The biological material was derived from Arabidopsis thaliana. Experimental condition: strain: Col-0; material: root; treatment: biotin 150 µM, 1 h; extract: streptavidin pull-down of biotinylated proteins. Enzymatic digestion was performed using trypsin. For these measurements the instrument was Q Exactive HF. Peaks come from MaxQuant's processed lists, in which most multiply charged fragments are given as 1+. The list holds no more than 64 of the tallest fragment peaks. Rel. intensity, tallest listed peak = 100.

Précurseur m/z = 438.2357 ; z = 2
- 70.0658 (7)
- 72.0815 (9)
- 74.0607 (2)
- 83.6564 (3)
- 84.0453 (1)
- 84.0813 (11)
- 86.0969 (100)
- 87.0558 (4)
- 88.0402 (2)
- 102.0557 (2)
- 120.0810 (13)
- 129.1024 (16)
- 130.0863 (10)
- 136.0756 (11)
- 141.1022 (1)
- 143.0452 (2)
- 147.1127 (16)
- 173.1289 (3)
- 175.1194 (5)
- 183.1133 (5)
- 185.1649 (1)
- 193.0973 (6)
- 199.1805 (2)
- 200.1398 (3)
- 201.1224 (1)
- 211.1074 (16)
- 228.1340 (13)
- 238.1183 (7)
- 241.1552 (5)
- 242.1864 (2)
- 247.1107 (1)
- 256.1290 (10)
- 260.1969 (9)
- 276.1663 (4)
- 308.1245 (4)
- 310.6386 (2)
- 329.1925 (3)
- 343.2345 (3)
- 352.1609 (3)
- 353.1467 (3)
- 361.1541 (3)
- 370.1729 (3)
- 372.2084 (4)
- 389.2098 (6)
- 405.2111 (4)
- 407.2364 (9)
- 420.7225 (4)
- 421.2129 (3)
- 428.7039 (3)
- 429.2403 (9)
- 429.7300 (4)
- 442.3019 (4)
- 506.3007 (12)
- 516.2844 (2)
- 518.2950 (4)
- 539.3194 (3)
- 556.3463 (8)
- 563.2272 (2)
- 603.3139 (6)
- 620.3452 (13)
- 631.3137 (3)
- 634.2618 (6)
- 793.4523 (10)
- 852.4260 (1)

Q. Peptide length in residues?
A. The peptide is 7 residues long.

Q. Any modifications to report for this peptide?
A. Yes - formylation on the N-terminus and oxidation on M5.

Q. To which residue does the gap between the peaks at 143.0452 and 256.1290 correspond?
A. For a gap of 113.0838, the match is leucine or isoleucine (L/I), with residue mass 113.0841.

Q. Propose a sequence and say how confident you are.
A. (fo)-NLNVM(ox)LK (0.85)

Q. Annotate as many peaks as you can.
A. 72.0815 is immonium V | 84.0813 is immonium K-NH3 | 86.0969 is immonium L/I | 87.0558 is immonium N | 129.1024 is y1-H2O | 130.0863 is y1-NH3 | 143.0452 is b1 | 147.1127 is y1 | 228.1340 is a2 | 238.1183 is b2-H2O | 242.1864 is y2-H2O | 247.1107 is int(VM(ox)) | 256.1290 is b2 | 260.1969 is y2 | 343.2345 is y3-CH4SO | 352.1609 is b3-H2O | 353.1467 is b3-NH3 | 361.1541 is int(NVM(ox)) | 370.1729 is b3 | 407.2364 is y3 | 442.3019 is y4-CH4SO | 506.3007 is y4 | 556.3463 is y5-CH4SO | 603.3139 is y5-NH3 | 620.3452 is y5

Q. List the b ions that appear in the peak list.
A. b1, b2 and b3.